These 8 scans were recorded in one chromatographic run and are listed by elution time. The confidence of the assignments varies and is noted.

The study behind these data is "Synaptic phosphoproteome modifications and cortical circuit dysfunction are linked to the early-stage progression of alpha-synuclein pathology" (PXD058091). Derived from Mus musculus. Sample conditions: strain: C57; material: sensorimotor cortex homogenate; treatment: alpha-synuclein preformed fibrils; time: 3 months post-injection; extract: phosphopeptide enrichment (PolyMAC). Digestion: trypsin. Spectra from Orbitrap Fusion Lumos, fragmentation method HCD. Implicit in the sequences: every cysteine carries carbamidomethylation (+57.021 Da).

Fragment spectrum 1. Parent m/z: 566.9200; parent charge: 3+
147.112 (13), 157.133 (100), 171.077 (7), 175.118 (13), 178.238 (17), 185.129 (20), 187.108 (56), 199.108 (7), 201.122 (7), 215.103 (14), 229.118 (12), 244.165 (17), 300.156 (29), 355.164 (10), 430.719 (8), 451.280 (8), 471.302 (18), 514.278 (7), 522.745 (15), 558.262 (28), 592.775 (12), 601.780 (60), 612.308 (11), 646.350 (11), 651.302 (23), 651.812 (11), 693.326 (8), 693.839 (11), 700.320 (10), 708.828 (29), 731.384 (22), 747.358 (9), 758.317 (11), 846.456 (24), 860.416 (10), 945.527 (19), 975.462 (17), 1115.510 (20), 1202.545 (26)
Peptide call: ALDVSAS(+79.97)DEEMARPK, probability 0.99
Explained intensity: 73%
Cleavages seen: 8 of 14
Residues the ladder does not order: A1-L2, V4-S7, E10-M11, A12-R13
Peaks accounted for:
147.112 13 y1
157.133 100 a2
171.077 7 ?
175.118 13 ?
178.238 17 ?
185.129 20 b2
187.108 56 int(VS)
199.108 7 ?
201.122 7 int(LD-CO)
215.103 14 int(DV)
229.118 12 int(LD)
244.165 17 y2
300.156 29 b3
355.164 10 ?
430.719 8 y7 2+
451.280 8 ?
471.302 18 y4
514.278 7 ?
522.745 15 y9-H3PO4 2+
558.262 28 y10-H3PO4 2+
592.775 12 ?
601.780 60 y11-H3PO4 2+
612.308 11 ?
646.350 11 ?
651.302 23 y12-H3PO4 2+
651.812 11 ?
693.326 8 ?
693.839 11 ?
700.320 10 ?
708.828 29 y13-H3PO4 2+
731.384 22 y6
747.358 9 ?
758.317 11 ?
846.456 24 ?
860.416 10 y7
945.527 19 ?
975.462 17 y8
1115.510 20 y10-H3PO4
1202.545 26 y11-H3PO4

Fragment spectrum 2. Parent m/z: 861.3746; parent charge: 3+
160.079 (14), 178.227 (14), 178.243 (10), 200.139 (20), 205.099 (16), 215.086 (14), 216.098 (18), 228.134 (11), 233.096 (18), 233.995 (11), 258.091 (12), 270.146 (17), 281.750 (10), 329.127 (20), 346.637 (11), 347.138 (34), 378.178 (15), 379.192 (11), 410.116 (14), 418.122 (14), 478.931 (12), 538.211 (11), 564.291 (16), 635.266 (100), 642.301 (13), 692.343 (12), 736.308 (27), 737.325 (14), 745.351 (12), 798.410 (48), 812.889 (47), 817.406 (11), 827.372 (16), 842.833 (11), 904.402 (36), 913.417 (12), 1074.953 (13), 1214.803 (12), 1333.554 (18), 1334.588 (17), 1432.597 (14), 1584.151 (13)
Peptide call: MTNLQAAQGHVSCLS(+79.97)PATPCCAK, probability 0.85 or MTNLQAAQGHVS(+79.97)CLSPATPCCAK, probability 0.05
The doubt is over which residue is modified.
Explained intensity: 54%
Cleavages seen: 7 of 22
Residues the ladder does not order: M1-T2, L4-S15, P16-A17, C21-K23
Peaks accounted for, taking the likeliest candidate:
160.079 14 ?
178.227 14 ?
178.243 10 ?
200.139 20 y2-H2O
205.099 16 a2
215.086 14 b2-H2O
216.098 18 int(TN)
228.134 11 int(NL)
233.096 18 b2
233.995 11 ?
258.091 12 int(PC)
270.146 17 int(PAT)
281.750 10 ?
329.127 20 b3-H2O
346.637 11 ?
347.138 34 b3
378.178 15 y3
379.192 11 ?
410.116 14 ?
418.122 14 int(PCC)
478.931 12 ?
538.211 11 y4
564.291 16 ?
635.266 100 y5
642.301 13 b6-NH3
692.343 12 ?
736.308 27 y6
737.325 14 ?
745.351 12 ?
798.410 48 ?
812.889 47 ?
817.406 11 ?
827.372 16 ?
842.833 11 ?
904.402 36 y8
913.417 12 y17-H3PO4 2+
1074.953 13 ?
1214.803 12 ?
1333.554 18 y12-H3PO4
1334.588 17 ?
1432.597 14 ?
1584.151 13 ?

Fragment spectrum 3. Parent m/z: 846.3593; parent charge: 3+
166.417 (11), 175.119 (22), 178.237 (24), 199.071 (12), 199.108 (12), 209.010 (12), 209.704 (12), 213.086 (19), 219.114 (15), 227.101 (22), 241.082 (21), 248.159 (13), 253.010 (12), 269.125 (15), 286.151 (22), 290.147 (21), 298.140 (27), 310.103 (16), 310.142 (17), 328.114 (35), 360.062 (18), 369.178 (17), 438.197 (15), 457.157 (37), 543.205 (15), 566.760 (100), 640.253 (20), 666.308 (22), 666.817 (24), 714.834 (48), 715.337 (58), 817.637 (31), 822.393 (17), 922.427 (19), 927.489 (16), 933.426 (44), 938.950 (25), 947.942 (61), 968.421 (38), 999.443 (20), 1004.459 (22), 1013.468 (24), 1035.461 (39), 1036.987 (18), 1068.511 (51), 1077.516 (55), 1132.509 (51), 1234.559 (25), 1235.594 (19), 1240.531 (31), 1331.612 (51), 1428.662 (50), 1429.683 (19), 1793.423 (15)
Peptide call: (+42.01)-SEDTVPEAAS(+79.97)PPPSQGQHYFDR, probability 0.80 or none of these, probability 0.20
Peaks accounted for:
166.417 11 ?
175.119 22 y1
178.237 24 ?
199.071 12 ?
199.108 12 ?
209.010 12 ?
209.704 12 ?
213.086 19 ?
219.114 15 y3 2+
227.101 22 ?
241.082 21 b2-H2O
248.159 13 ?
253.010 12 ?
269.125 15 ?
286.151 22 ?
290.147 21 y2
298.140 27 int(PEA)
310.103 16 ?
310.142 17 ?
328.114 35 ?
360.062 18 ?
369.178 17 int(PEAA)
438.197 15 ?
457.157 37 b4-H2O
543.205 15 ?
566.760 100 ?
640.253 20 ?
666.308 22 y11 2+
666.817 24 ?
714.834 48 y12 2+
715.337 58 y12 2+ 13C
817.637 31 ?
822.393 17 ?
922.427 19 ?
927.489 16 ?
933.426 44 y17-H3PO4 2+
938.950 25 ?
947.942 61 ?
968.421 38 ?
999.443 20 ?
1004.459 22 ?
1013.468 24 ?
1035.461 39 ?
1036.987 18 ?
1068.511 51 ?
1077.516 55 ?
1132.509 51 ?
1234.559 25 y10
1235.594 19 ?
1240.531 31 ?
1331.612 51 y11
1428.662 50 y12
1429.683 19 ?
1793.423 15 ?

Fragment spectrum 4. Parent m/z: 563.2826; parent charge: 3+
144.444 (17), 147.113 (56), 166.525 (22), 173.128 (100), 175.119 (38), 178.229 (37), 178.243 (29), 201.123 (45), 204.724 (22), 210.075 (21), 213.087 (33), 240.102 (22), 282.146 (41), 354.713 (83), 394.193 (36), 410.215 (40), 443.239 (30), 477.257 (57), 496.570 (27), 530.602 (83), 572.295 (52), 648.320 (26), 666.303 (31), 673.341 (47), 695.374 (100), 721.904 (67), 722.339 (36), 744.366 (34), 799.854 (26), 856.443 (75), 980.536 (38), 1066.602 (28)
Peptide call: SLPSRS(+79.97)PPITPNWR, probability 0.70 or SLPS(+79.97)RSPPITPNWR, probability 0.15
The doubt is over which residue is modified.
Peaks accounted for, taking the likeliest candidate:
144.444 17 ?
147.113 56 ?
166.525 22 ?
173.128 100 a2
175.119 38 y1
178.229 37 ?
178.243 29 ?
201.123 45 b2
204.724 22 ?
210.075 21 ?
213.087 33 ?
240.102 22 ?
282.146 41 ?
354.713 83 ?
394.193 36 ?
410.215 40 ?
443.239 30 ?
477.257 57 ?
496.570 27 ?
530.602 83 ?
572.295 52 y4
648.320 26 ?
666.303 31 ?
673.341 47 y5
695.374 100 y12-H3PO4 2+
721.904 67 ?
722.339 36 ?
744.366 34 y12 2+
799.854 26 ?
856.443 75 ?
980.536 38 y8
1066.602 28 ?

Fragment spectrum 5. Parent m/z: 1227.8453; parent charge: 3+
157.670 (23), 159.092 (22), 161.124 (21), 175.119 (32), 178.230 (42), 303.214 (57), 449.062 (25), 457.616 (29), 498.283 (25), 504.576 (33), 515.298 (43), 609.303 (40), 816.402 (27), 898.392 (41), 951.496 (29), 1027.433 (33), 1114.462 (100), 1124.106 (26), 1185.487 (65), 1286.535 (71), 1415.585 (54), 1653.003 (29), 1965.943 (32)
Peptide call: TAAKS(+79.97)PDLSNQNSDQANEEWETASESSDFASER, probability 0.60 or TAAKSPDLS(+79.97)NQNSDQANEEWETASESSDFASER, probability 0.10 or T(+79.97)AAKSPDLSNQNSDQANEEWETASESSDFASER, probability 0.10 or TAAKSPDLSNQNS(+79.97)DQANEEWETASESSDFASER, probability 0.10
The doubt is over which residue is modified.
Peaks accounted for, taking the likeliest candidate:
157.670 23 ?
159.092 22 immonium W
161.124 21 ?
175.119 32 y1
178.230 42 ?
303.214 57 ?
449.062 25 ?
457.616 29 ?
498.283 25 ?
504.576 33 ?
515.298 43 ?
609.303 40 y5
816.402 27 ?
898.392 41 y8
951.496 29 ?
1027.433 33 y9
1114.462 100 y10
1124.106 26 ?
1185.487 65 y11
1286.535 71 y12
1415.585 54 y13
1653.003 29 ?
1965.943 32 ?

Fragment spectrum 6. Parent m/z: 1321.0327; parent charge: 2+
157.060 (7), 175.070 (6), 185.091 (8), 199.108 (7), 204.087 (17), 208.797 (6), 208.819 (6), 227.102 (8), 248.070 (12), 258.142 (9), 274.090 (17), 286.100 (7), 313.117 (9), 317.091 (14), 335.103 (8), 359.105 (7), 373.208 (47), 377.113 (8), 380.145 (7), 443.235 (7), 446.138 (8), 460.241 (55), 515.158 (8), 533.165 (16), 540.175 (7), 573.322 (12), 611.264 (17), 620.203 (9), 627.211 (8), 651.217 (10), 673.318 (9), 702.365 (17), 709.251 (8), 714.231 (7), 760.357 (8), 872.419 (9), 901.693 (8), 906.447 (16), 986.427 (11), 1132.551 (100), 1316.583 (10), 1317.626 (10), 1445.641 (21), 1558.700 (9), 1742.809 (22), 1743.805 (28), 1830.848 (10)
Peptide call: SSCSEYSPSIES(+79.97)DPEGFEISPEK, probability 0.99
Explained intensity: 70%
Cleavages seen: 9 of 22
Residues the ladder does not order: S4-Y6, S7-D13, P14-E15, G16-F17, P21-K23
Peaks accounted for:
157.060 7 b2-H2O
175.070 6 b2
185.091 8 int(SP)
199.108 7 int(PE-CO)
204.087 17 ?
208.797 6 ?
208.819 6 ?
227.102 8 int(PE)
248.070 12 int(SC)
258.142 9 y2-H2O
274.090 17 ?
286.100 7 ?
313.117 9 ?
317.091 14 b3-H2O
335.103 8 b3
359.105 7 ?
373.208 47 y3
377.113 8 int(CSE)
380.145 7 int(SEY)
443.235 7 ?
446.138 8 ?
460.241 55 y4
515.158 8 ?
533.165 16 b5-H2O
540.175 7 int(CSEY)
573.322 12 y5
611.264 17 ?
620.203 9 ?
627.211 8 ?
651.217 10 ?
673.318 9 int(PEGFEI)
702.365 17 y6
709.251 8 ?
714.231 7 b6
760.357 8 ?
872.419 9 ?
901.693 8 ?
906.447 16 y8
986.427 11 ?
1132.551 100 y10
1316.583 10 y12-H3PO4
1317.626 10 ?
1445.641 21 y13-H3PO4
1558.700 9 y14-H3PO4
1742.809 22 y16-H3PO4
1743.805 28 y16-H3PO4 13C
1830.848 10 ?

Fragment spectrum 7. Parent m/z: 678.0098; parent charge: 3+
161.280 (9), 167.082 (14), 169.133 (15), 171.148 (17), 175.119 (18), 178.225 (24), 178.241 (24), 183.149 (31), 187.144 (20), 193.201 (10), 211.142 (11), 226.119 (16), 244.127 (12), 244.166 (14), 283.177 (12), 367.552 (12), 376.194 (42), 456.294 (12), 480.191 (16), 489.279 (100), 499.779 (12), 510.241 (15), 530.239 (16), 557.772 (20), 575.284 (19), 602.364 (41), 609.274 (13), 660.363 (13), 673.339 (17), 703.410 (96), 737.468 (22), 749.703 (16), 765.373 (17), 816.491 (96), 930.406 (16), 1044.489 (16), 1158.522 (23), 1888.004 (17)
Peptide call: GTPQT(+79.97)PKDDPVLTLLSNR, probability 0.50 or GT(+79.97)PQTPKDDPVLTLLSNR, probability 0.35
The doubt is over which residue is modified.
Peaks accounted for, taking the likeliest candidate:
161.280 9 ?
167.082 14 ?
169.133 15 ?
171.148 17 ?
175.119 18 y1
178.225 24 ?
178.241 24 ?
183.149 31 ?
187.144 20 ?
193.201 10 ?
211.142 11 ?
226.119 16 int(PQ)
244.127 12 ?
244.166 14 ?
283.177 12 ?
367.552 12 ?
376.194 42 y3
456.294 12 ?
480.191 16 ?
489.279 100 y4
499.779 12 ?
510.241 15 b10-H3PO4 2+
530.239 16 ?
557.772 20 ?
575.284 19 ?
602.364 41 y5
609.274 13 ?
660.363 13 ?
673.339 17 ?
703.410 96 y6
737.468 22 ?
749.703 16 ?
765.373 17 ?
816.491 96 y7
930.406 16 ?
1044.489 16 ?
1158.522 23 ?
1888.004 17 ?

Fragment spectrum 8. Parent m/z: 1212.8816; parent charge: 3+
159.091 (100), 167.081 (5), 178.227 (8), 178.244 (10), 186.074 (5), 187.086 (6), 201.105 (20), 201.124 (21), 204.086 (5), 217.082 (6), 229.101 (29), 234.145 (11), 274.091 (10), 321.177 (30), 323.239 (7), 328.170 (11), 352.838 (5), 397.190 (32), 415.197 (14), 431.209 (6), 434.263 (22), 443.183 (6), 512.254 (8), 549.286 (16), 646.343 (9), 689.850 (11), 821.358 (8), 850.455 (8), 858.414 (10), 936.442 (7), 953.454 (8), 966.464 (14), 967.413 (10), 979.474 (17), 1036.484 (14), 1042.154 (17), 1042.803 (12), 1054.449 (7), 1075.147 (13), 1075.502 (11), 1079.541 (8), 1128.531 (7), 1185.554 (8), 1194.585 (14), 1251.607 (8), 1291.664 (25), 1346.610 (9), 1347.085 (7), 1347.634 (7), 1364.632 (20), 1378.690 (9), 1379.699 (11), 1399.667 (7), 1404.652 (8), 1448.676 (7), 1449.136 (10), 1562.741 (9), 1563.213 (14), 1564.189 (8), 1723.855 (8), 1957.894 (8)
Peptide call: DLWPMVS(+79.97)PEDTQSLSFSEESPSKETSLDISSK, probability 0.90
Explained intensity: 64%
Cleavages seen: 14 of 31
Residues the ladder does not order: D1-W3, M5-S7, P8-E9, D10-Q12, S13-L14, S15-F16, S17-E19, P21-E24, T25-L27, S31-K32
Peaks accounted for:
159.091 100 immonium W
167.081 5 ?
178.227 8 ?
178.244 10 ?
186.074 5 ?
187.086 6 ?
201.105 20 int(PM-CO)
201.124 21 a2
204.086 5 ?
217.082 6 int(DT)
229.101 29 int(PM)
234.145 11 y2
274.091 10 ?
321.177 30 y3
323.239 7 ?
328.170 11 int(PMV)
352.838 5 ?
397.190 32 b3-H2O
415.197 14 b3
431.209 6 ?
434.263 22 y4
443.183 6 ?
512.254 8 b4
549.286 16 y5
646.343 9 y12 2+
689.850 11 y13 2+
821.358 8 ?
850.455 8 y8
858.414 10 ?
936.442 7 ?
953.454 8 ?
966.464 14 ?
967.413 10 ?
979.474 17 y18 2+
1036.484 14 ?
1042.154 17 ?
1042.803 12 ?
1054.449 7 ?
1075.147 13 ?
1075.502 11 ?
1079.541 8 y20 2+
1128.531 7 ?
1185.554 8 y22-NH3 2+
1194.585 14 ?
1251.607 8 y23 2+
1291.664 25 y12
1346.610 9 ?
1347.085 7 ?
1347.634 7 ?
1364.632 20 y25 2+
1378.690 9 y13
1379.699 11 y13 13C
1399.667 7 ?
1404.652 8 ?
1448.676 7 y27-H3PO4 2+
1449.136 10 ?
1562.741 9 y29-H3PO4 2+
1563.213 14 y28 2+
1564.189 8 ?
1723.855 8 y16
1957.894 8 y18